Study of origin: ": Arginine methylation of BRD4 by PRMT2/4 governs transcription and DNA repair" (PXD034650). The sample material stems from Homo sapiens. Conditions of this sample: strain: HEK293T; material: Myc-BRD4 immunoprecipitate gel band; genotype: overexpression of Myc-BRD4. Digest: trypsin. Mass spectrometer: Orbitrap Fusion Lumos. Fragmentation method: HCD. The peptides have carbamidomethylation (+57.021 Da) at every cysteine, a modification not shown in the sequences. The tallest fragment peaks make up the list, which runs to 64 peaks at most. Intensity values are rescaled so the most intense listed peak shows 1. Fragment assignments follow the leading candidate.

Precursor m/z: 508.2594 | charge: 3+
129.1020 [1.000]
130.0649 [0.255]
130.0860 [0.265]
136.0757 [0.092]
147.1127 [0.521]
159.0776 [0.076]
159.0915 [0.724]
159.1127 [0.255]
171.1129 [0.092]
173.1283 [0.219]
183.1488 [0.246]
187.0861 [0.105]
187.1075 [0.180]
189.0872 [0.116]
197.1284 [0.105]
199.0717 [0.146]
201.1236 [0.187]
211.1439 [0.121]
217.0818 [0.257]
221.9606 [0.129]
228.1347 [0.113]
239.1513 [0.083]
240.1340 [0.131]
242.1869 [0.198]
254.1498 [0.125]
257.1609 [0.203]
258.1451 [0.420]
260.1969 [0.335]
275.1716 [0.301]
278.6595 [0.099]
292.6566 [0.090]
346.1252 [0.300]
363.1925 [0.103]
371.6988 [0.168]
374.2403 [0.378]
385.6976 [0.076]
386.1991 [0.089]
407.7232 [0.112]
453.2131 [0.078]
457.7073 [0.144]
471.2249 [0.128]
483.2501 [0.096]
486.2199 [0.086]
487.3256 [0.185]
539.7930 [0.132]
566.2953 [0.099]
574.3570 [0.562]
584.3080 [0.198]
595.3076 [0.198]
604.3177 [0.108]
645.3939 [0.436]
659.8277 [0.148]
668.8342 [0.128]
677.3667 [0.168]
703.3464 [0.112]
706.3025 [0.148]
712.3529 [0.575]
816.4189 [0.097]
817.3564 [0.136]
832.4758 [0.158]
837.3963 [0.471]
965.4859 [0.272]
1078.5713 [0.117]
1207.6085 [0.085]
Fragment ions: 129.1020 y1-H2O; 130.0860 y1-NH3; 147.1127 y1; 159.1127 a2; 187.1075 b2; 240.1340 internal SGI-H2O; 242.1869 y2-H2O; 258.1451 internal SGI; 260.1969 y2; 346.1252 internal SEQ[Deamidated]; 483.2501 y8 2+; 539.7930 y9 2+; 595.3076 y10-H2O 2+; 604.3177 y10 2+; 659.8277 y11-H2O 2+; 668.8342 y11 2+; 677.3667 y6; 703.3464 y12-H2O 2+; 712.3529 y12 2+; 837.3963 y7; 965.4859 y8; 1078.5713 y9; 1207.6085 y10
Best candidate: VSEQ[Deamidated]LKCCSGILK
Probability correct: 0.99
Also possible: none in contention
Mods: deamidation on Q4
Chemical formula: C63H111N17O22S2
Monoisotopic mass: 1521.7531 Da
Mass error: +2.1 ppm
Share of listed intensity explained: 46%
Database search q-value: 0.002
Protein match: Bromodomain-containing protein 4 (BRD4, O60885)
Organism: Homo sapiens
Residues whose order the peaks leave open: C8-I11